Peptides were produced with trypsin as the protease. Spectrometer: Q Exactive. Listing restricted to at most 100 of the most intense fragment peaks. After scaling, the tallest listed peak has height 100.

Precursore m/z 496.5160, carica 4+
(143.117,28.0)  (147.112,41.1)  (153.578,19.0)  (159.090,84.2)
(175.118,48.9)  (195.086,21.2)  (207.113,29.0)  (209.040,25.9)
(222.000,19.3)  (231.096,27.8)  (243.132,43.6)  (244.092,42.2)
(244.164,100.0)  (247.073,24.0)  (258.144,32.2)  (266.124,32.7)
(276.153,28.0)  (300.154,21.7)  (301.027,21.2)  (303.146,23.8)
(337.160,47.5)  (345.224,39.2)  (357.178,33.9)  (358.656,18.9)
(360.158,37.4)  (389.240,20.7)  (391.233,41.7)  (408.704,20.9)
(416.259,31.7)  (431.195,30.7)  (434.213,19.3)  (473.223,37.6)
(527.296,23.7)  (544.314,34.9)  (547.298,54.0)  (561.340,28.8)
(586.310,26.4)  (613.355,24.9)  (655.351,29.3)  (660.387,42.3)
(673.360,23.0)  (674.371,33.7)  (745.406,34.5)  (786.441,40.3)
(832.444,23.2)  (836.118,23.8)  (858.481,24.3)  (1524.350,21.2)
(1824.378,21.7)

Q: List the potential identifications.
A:
- GHAAPLLYAAWAEAGLFPK - firm, 99%

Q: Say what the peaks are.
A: {"244.16": "y2", "159.09": "W immonium", "547.30": "b6", "337.16": "b4", "660.39": "b7", "391.23": "y3", "147.11": "y1", "544.31": "y5-NH3", "266.12": "b3", "561.34": "y5", "832.44": "y8", "195.09": "b2", "434.21": "b5"}